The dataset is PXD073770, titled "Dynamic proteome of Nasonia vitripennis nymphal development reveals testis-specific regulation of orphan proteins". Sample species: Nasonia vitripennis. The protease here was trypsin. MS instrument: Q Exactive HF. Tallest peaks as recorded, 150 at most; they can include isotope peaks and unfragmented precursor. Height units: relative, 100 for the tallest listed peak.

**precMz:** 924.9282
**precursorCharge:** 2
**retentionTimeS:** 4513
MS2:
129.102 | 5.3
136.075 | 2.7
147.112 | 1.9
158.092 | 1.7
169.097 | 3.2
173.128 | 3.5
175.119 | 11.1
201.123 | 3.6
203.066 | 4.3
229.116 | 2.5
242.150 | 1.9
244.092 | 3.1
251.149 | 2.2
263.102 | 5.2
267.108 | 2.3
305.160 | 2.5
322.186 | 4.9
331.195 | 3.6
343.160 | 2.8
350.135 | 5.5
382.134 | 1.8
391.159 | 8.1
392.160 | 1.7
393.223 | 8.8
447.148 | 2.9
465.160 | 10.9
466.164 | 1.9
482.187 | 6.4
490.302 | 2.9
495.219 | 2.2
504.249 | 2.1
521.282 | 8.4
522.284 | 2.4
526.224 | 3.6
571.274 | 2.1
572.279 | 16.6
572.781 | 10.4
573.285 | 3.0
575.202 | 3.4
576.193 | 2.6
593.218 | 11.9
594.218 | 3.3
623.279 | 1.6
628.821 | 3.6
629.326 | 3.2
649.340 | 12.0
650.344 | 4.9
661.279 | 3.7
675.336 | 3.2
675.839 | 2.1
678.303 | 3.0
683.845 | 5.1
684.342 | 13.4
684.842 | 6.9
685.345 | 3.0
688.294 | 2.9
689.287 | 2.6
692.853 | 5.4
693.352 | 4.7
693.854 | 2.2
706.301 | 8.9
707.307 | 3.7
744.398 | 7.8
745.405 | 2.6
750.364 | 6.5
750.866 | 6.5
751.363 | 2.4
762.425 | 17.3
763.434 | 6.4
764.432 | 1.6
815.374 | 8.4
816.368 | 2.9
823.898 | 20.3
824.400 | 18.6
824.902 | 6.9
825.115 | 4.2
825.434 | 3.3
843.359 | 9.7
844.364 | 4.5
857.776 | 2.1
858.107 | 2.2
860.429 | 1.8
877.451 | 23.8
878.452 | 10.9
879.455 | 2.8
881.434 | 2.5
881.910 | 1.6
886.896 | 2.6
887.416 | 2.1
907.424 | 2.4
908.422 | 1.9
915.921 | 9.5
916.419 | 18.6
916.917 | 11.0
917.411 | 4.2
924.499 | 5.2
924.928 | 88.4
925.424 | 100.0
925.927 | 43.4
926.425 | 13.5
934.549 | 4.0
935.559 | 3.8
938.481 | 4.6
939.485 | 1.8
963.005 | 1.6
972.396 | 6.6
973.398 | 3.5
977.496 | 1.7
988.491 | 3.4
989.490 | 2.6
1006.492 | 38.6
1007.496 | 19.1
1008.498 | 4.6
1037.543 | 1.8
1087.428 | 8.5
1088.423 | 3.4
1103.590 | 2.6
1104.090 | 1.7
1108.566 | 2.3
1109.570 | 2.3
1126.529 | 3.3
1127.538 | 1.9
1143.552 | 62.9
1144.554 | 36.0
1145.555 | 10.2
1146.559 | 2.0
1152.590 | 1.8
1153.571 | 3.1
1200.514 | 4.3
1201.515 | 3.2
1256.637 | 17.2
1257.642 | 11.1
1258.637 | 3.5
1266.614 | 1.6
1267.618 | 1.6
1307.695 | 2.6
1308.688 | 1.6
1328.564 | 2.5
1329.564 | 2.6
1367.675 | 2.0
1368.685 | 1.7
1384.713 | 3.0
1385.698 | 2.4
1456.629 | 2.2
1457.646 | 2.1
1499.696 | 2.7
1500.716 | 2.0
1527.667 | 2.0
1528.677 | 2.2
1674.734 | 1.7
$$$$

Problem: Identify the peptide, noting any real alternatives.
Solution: {"SDFDQLHEDIQQAFR": "99%"}

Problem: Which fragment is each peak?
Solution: y1-NH3 = 158.092, y1 = 175.119, int(DI-CO) = 201.123, b2 = 203.066, int(DI) = 229.116, int(QL) = 242.150, int(DQ) = 244.092, int(LH) = 251.149, int(DF) = 263.102, int(HE) = 267.108, y2-NH3 = 305.160, y2 = 322.186, b3 = 350.135, int(HED) = 382.134, int(FDQ) = 391.159, int(FDQ) 13C = 392.160, y3 = 393.223, b4-H2O = 447.148, b4 = 465.160, b4 13C = 466.164, int(LHED) = 495.219, y4 = 521.282, y4 13C = 522.284, y9++ = 572.279, y9++ 13C = 572.781, y9++ 13C2 = 573.285, b5-NH3 = 576.193, b5 = 593.218, b5 13C = 594.218, y10++ = 628.821, y10++ 13C = 629.326, y5 = 649.340, y5 13C = 650.344, a6 = 678.303, y11-H2O++ = 683.845, y11-NH3++ = 684.342, y11-NH3++ 13C = 684.842, y11-NH3++ 13C2 = 685.345, b6-H2O = 688.294, y11++ = 692.853, y11++ 13C = 693.352, y11++ 13C2 = 693.854, b6 = 706.301, b6 13C = 707.307, y12++ = 750.364, y12++ 13C = 750.866, y12++ 13C2 = 751.363, y6 = 762.425, y6 13C = 763.434, y6 13C2 = 764.432, y13++ = 823.898, y13++ 13C = 824.400, y13++ 13C2 = 824.902, b7 = 843.359, b7 13C = 844.364, y7-NH3 = 860.429, y7 = 877.451, y7 13C = 878.452, y7 13C2 = 879.455, precursor-H2O++ = 915.921, precursor-NH3++ = 916.419, precursor-NH3++ 13C = 916.917, precursor-NH3++ 13C2 = 917.411, precursor++ = 924.928, precursor++ 13C = 925.424, precursor++ 13C2 = 925.927, precursor++ 13C3 = 926.425, b8 = 972.396, b8 13C = 973.398, y8-H2O = 988.491, y8-H2O 13C = 989.490, y8 = 1006.492, y8 13C = 1007.496, y8 13C2 = 1008.498, b9 = 1087.428, b9 13C = 1088.423, y9-NH3 = 1126.529, y9-NH3 13C = 1127.538, y9 = 1143.552, y9 13C = 1144.554, y9 13C2 = 1145.555, y9 13C3 = 1146.559, b10 = 1200.514, b10 13C = 1201.515, y10 = 1256.637, y10 13C = 1257.642, y10 13C2 = 1258.637, b11 = 1328.564, b11 13C = 1329.564, y11-NH3 = 1367.675, y11-NH3 13C = 1368.685, b12 = 1456.629, b13 = 1527.667, b13 13C = 1528.677, b14 = 1674.734

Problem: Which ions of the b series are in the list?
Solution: b2, b3, b4, b5, b6, b7, b8, b9, b10, b11, b12, b13 and b14.

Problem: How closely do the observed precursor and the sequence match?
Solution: theoretical_mz=924.9292; error=-1.1 ppm.

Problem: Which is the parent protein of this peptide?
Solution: H(+)-transporting two-sector ATPase (100121100, A0A7M7GEF0), residues 595 to 609.